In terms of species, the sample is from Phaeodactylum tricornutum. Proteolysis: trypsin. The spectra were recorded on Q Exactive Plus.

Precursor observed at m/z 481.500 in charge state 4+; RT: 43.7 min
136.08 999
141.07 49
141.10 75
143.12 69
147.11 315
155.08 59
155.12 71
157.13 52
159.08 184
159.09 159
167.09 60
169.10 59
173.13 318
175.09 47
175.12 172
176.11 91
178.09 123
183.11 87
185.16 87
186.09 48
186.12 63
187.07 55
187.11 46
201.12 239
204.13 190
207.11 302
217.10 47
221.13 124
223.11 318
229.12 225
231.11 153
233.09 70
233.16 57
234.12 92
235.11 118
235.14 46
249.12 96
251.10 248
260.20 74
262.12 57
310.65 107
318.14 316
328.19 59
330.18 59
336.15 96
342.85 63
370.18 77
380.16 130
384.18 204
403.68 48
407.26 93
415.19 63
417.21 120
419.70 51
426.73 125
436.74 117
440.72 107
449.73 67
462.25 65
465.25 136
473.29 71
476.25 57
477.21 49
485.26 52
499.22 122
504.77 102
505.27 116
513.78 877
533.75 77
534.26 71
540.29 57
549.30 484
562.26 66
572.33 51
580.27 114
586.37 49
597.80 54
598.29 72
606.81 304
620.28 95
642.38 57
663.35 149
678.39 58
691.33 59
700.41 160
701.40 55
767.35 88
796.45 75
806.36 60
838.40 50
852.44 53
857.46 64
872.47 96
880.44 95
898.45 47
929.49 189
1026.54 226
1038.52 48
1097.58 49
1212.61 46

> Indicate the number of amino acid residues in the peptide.
The peptide has 16 residues.

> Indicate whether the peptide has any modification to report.
Yes - carbamidomethylation on H11.

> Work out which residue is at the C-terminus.
K = lysine.

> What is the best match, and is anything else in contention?
YSFTVIDAPGH[Carbamidomethyl]RDFIK
Confidence: good, 85%

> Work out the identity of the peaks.
136.08: Y immonium, 141.10: int. AP-CO, 147.11: y1, 155.08: int. PG, 159.08: int. DA-CO, 169.10: int. AP, 173.13: int. TV-CO, 183.11: int. TV-H2O, 187.07: int. DA, 201.12: int. TV, 204.13: y3++, 207.11: int. SF-CO, 217.10: int. SF-H2O, 221.13: int. FT-CO, 223.11: a2, 229.12: int. ID, 231.11: int. FT-H2O, 233.09: b2-H2O, 235.11: int. SF, 249.12: int. FT, 251.10: b2, 260.20: y2, 318.14: int. SFT-H2O, 328.19: int. VID, 336.15: int. SFT, 342.85: y8+++, 380.16: b3-H2O, 407.26: y3, 436.74: y6++, 465.25: y7++, 499.22: b4, 504.77: y8-H2O++, 505.27: y4-NH3, 513.78: y8++, 540.29: y9-H2O++, 549.30: y9++, 580.27: b5-H2O, 597.80: y10-H2O++, 606.81: y10++, 620.28: int. PGH[Carbamidomethyl]RD, 663.35: y11++, 678.39: y5, 767.35: int. PGH[Carbamidomethyl]RDF, 872.47: y6, 929.49: y7, 1026.54: y8, 1097.58: y9, 1212.61: y10

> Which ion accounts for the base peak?
The peak at m/z 136.08 is assigned to Y immonium, which represents the immonium ion of tyrosine.

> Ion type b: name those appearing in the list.
b2 and b4.

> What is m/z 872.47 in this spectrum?
m/z 872.47 is y6: the last 6 residues (HRDFIK), charge 1+.